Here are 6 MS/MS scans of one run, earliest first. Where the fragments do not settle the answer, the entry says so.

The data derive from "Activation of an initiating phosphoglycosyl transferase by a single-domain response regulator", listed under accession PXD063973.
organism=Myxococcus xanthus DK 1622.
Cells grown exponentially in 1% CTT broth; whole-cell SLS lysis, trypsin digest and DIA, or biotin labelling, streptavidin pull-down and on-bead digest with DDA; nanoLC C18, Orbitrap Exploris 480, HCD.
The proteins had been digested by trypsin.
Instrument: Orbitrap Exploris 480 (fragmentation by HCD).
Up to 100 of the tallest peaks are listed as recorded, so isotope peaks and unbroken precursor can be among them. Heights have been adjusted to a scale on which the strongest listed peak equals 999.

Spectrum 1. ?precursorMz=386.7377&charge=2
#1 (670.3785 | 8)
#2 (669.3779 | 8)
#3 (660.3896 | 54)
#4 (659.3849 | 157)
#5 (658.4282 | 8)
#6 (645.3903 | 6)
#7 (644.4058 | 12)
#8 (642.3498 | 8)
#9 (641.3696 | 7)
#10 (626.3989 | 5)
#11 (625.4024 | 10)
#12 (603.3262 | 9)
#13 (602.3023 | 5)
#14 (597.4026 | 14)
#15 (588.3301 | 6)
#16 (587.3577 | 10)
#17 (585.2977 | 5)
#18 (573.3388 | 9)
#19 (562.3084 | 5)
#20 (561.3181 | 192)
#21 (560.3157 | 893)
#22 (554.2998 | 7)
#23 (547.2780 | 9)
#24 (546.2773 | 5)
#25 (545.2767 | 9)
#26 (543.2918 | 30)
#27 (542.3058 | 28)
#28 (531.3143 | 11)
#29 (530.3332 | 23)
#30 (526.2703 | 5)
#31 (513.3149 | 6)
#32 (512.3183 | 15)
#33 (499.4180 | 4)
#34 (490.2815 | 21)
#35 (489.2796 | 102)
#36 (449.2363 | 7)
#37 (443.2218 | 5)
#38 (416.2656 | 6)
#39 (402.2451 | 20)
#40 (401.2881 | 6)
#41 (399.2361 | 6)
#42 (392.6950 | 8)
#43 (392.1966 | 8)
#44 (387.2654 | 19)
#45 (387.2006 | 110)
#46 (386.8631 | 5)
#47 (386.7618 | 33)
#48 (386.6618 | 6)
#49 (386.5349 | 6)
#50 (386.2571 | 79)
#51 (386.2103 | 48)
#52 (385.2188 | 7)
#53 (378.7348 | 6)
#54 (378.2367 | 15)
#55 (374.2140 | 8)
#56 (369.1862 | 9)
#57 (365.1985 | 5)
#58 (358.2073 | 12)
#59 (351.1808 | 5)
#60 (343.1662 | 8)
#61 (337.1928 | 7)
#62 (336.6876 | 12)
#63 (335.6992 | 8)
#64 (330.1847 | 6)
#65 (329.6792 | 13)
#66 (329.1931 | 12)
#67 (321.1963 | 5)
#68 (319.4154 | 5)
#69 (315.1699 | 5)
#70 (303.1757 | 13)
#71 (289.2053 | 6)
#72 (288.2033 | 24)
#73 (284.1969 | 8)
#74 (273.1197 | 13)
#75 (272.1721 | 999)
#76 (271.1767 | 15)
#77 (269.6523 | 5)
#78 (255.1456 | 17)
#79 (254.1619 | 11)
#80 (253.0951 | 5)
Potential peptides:
1. LVASNLR (probable, 95%)
Backbone bonds with an ion: 5 of 6
Precursor neutral mass: 771.461 Da
Fragment assignments:
mz,ion
271.1767,y_2-NH3
273.1197,internal ASN
284.1969,b_3
288.2033,y_2
289.2053,y_2+i
402.2451,y_3
489.2796,y_4
490.2815,y_4+i
542.3058,y_5-H2O
543.2918,y_5-NH3
560.3157,y_5
561.3181,y_5+i
641.3696,y_6-H2O
659.3849,y_6
660.3896,y_6+i

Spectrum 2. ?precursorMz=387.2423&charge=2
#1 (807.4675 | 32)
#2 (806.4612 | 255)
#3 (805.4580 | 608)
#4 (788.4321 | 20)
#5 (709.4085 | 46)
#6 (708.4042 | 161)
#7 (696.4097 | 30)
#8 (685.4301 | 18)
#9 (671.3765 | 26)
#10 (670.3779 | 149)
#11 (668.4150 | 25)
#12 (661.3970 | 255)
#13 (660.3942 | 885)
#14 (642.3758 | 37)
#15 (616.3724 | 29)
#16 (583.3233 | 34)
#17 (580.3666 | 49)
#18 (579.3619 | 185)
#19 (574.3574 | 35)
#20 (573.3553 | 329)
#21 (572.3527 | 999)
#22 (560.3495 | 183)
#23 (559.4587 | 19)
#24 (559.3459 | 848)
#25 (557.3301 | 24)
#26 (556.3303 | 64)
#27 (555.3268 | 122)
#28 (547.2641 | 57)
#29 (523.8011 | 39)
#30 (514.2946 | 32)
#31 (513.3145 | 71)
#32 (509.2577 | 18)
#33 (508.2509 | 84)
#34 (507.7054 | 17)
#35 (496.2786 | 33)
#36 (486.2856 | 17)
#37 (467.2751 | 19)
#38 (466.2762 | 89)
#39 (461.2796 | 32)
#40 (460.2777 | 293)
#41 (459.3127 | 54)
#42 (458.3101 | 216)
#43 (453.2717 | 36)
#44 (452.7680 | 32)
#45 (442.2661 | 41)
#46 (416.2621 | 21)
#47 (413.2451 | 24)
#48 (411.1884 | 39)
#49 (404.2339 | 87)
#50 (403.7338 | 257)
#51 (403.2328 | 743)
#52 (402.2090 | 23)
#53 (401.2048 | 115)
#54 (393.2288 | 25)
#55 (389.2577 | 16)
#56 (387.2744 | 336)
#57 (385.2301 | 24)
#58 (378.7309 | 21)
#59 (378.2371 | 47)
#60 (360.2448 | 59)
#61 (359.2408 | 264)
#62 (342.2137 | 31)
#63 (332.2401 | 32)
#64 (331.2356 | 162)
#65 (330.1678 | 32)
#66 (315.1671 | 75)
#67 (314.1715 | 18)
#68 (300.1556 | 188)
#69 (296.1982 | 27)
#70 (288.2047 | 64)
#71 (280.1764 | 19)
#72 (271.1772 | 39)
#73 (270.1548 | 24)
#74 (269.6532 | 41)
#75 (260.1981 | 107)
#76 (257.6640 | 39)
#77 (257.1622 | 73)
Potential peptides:
1. LTVEALK (probable, 90%)
Backbone bonds with an ion: 5 of 6
Precursor neutral mass: 772.470 Da
Fragment assignments:
mz,ion
260.1981,y_2
280.1764,y_5(2+)
296.1982,b_3-H2O
300.1556,internal VEA
314.1715,internal EAL
330.1678,internal TVE
331.2356,y_3
332.2401,y_3+i
378.2371,p-H2O(2+)
378.7309,p-NH3(2+)
401.2048,internal TVEA
402.2090,internal TVEA+i
442.2661,y_4-H2O
460.2777,y_4
461.2796,y_4+i
496.2786,b_5-H2O
559.3459,y_5
560.3495,y_5+i
660.3942,y_6
661.3970,y_6+i
Likely also present: IAAVPEIYKR, charge 3, m/z 387.23; its peaks: y_3 466.2762, y_4 579.3619, y_5 708.4042, y_6 805.4580

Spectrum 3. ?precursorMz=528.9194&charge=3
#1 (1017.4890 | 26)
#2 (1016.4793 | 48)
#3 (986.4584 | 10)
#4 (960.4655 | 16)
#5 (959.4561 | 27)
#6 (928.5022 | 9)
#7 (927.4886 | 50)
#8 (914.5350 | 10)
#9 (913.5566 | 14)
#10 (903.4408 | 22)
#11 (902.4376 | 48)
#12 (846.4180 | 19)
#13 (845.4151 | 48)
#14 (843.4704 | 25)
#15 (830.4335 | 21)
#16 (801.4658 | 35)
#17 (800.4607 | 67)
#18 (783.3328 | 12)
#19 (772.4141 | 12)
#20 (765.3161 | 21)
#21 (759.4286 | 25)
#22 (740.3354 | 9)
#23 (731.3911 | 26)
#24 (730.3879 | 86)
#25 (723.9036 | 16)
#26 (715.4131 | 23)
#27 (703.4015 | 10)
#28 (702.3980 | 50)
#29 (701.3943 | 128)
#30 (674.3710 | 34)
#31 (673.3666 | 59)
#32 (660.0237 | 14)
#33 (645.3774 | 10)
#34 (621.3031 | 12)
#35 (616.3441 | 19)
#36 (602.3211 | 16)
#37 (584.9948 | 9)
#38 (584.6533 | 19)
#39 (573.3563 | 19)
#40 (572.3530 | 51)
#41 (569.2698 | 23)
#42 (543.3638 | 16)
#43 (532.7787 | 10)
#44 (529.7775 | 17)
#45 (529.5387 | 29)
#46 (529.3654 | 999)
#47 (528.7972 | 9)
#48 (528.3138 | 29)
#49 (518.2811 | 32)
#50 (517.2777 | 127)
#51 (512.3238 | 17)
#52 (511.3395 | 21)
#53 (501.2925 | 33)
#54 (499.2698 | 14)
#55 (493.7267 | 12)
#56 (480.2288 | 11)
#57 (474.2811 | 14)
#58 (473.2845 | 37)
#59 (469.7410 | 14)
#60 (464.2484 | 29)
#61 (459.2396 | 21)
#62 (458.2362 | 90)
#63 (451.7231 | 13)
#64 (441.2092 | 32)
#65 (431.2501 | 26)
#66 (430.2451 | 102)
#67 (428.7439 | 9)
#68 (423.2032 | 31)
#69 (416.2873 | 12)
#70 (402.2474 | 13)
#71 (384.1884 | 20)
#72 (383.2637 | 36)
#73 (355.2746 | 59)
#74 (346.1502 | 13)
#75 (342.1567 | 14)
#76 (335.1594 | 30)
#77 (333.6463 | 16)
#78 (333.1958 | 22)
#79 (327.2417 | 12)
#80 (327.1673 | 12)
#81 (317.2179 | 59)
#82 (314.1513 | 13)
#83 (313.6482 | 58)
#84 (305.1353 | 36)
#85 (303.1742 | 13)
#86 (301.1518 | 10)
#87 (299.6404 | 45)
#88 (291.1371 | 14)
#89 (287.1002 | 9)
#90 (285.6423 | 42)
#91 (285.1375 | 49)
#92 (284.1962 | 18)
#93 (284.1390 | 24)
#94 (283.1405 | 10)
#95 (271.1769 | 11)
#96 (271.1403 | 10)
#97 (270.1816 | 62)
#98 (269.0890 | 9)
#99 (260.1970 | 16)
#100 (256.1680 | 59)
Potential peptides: no confident match
Precursor neutral mass: 1583.736 Da

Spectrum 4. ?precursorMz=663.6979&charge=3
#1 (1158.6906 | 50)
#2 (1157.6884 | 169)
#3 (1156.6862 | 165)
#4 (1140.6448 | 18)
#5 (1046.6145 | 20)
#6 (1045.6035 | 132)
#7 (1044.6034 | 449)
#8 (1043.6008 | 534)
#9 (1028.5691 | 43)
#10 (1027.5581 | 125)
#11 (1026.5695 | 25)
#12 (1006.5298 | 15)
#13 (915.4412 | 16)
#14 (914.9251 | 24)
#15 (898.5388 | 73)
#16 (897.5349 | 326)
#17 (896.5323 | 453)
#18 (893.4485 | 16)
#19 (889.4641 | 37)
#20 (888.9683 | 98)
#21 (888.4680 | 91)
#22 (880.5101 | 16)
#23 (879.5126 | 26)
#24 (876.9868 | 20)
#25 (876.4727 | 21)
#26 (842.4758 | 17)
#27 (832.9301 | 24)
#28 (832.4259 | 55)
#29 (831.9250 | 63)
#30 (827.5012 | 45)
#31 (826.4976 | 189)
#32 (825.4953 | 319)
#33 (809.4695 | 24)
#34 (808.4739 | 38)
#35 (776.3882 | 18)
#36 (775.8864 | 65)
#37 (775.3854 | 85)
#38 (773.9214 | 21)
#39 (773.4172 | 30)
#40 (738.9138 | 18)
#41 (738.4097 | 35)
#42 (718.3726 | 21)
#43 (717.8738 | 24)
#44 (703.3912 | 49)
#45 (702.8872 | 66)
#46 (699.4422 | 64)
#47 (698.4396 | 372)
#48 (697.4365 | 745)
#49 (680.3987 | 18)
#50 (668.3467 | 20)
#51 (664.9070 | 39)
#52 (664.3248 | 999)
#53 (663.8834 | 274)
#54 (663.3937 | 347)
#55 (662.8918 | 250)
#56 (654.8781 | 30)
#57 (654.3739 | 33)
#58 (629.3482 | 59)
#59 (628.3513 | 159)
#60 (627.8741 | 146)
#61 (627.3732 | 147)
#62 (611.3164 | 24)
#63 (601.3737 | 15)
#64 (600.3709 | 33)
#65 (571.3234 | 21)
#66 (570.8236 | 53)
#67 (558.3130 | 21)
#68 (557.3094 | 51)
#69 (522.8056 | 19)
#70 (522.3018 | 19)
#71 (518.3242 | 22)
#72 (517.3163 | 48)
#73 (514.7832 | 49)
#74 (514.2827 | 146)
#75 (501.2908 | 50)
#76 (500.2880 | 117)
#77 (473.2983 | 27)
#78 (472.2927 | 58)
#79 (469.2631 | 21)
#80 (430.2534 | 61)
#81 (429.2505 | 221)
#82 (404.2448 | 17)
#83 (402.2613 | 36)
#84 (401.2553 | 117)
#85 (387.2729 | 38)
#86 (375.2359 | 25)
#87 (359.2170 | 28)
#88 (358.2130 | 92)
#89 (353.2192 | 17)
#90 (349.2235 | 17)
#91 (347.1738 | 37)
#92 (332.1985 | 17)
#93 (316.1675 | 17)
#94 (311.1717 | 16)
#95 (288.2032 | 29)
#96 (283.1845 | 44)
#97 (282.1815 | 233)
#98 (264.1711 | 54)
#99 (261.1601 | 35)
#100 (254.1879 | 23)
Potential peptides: no confident match
Precursor neutral mass: 1988.072 Da
Several fragments fit a peptide of similar m/z: APIFAQPNVVLR, charge 2, m/z 662.89; its peaks: b_3 282.1815, y_2 288.2032, y_3 387.2729, b_4 429.2505, b_5 500.2880, y_6 697.4365, y_7 825.4953, y_8 896.5323, y_9 1043.6008, y_10 1156.6862

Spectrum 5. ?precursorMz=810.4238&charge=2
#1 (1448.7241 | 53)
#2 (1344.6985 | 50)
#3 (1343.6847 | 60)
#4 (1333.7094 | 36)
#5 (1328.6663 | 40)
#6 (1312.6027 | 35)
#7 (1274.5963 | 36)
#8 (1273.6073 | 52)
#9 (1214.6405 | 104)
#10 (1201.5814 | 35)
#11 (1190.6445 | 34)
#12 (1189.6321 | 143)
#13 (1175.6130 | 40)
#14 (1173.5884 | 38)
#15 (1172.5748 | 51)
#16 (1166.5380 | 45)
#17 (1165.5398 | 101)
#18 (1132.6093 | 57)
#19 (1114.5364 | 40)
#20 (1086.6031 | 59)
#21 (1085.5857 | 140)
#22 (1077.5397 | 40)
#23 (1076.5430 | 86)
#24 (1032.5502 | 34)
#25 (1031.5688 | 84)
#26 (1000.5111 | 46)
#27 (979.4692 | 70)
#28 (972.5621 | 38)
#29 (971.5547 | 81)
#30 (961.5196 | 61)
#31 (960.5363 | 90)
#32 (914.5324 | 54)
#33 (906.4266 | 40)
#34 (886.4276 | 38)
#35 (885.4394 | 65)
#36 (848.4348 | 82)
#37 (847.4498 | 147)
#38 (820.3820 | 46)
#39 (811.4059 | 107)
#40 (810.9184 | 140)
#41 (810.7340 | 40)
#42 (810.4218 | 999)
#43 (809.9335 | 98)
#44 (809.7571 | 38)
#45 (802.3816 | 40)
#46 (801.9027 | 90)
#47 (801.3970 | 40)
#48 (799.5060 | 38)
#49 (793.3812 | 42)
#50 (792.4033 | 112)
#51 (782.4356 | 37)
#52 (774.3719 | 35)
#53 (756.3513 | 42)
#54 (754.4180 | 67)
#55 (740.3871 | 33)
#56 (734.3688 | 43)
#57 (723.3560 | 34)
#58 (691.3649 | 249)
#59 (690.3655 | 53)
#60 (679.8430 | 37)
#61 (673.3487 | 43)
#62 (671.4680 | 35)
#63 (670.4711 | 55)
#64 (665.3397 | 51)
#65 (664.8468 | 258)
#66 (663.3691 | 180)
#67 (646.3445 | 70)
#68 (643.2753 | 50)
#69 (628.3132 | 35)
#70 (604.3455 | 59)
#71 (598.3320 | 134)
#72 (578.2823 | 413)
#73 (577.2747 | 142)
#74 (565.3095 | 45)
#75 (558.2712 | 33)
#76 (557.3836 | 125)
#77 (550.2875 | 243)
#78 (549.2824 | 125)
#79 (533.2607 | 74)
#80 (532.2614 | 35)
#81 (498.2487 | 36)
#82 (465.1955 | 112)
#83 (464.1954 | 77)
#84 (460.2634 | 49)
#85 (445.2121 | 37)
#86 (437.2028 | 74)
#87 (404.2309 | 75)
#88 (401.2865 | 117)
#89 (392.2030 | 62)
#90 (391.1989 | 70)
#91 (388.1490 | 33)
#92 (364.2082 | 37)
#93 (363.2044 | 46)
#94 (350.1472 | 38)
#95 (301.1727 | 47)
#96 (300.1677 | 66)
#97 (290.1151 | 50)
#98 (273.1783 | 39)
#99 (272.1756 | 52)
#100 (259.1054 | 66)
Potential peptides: no peptide assigned
Precursor neutral mass: 1618.833 Da

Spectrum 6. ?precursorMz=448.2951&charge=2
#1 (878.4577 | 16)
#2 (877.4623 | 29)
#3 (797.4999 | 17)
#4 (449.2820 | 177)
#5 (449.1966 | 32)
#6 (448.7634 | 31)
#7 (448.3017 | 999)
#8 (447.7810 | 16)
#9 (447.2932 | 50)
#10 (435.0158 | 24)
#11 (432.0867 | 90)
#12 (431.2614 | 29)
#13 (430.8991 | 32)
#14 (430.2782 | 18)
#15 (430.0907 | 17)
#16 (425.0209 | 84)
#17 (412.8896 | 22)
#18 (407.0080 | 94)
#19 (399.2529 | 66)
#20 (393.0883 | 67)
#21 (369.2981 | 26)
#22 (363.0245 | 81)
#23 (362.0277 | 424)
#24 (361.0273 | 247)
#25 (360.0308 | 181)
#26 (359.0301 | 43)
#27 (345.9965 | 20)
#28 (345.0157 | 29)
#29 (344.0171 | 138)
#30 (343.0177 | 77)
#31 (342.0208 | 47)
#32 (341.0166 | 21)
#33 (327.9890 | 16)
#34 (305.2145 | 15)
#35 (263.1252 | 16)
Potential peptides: unassigned
Precursor neutral mass: 894.576 Da